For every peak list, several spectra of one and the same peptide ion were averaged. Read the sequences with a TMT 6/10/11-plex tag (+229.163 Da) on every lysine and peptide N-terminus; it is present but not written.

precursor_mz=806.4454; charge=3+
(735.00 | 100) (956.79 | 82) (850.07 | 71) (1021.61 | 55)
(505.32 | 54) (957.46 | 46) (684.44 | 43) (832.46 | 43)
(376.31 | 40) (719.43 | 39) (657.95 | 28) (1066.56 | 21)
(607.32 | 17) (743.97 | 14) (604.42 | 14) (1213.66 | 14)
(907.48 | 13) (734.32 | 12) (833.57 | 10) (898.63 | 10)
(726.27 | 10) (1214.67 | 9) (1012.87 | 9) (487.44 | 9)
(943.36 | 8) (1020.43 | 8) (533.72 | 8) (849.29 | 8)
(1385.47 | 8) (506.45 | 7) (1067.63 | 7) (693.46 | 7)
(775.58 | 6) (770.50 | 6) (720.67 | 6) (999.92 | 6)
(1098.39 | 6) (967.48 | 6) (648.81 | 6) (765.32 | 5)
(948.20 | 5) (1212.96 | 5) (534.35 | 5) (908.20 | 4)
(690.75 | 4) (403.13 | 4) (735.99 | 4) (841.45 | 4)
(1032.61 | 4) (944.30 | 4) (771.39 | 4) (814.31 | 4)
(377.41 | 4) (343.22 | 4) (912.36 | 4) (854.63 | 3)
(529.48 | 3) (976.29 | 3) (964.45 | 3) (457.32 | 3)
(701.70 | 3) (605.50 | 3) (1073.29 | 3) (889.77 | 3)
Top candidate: IASTYSDVFTATVLDVEK (prob. 99%)
PTMs: only the fixed ones | Theoretical neutral mass: 2416.3143 Da | Order not fixed by the main ion series: A2-Y5, S6-D7
What each peak is: [(376.31, "y1"), (505.32, "y2"), (604.42, "y3"), (719.43, "y4"), (832.46, "y5"), (1032.61, "y7"), (726.27, "y11^2+"), (343.22, "b1"), (765.32, "b5"), (967.48, "b7"), (1066.56, "b8"), (533.72, "b8^2+"), (1213.66, "b9"), (607.32, "b9^2+"), (657.95, "b10^2+"), (693.46, "b11^2+"), (743.97, "b12^2+"), (850.07, "b14^2+"), (907.48, "b15^2+"), (956.79, "b16^2+"), (1021.61, "b17^2+"), (648.81, "b10-H2O^2+"), (684.44, "b11-H2O^2+"), (735.00, "b12-H2O^2+"), (898.63, "b15-H2O^2+"), (948.20, "b16-H2O^2+"), (377.41, "y1 13C"), (506.45, "y2 13C"), (605.50, "y3 13C"), (833.57, "y5 13C"), (1067.63, "b8 13C"), (1214.67, "b9 13C")]

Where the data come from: Material from Zea mays was analysed. The technique used to fragment the peptides was CID. MS2 resolution: low (0.5 m/z tolerance).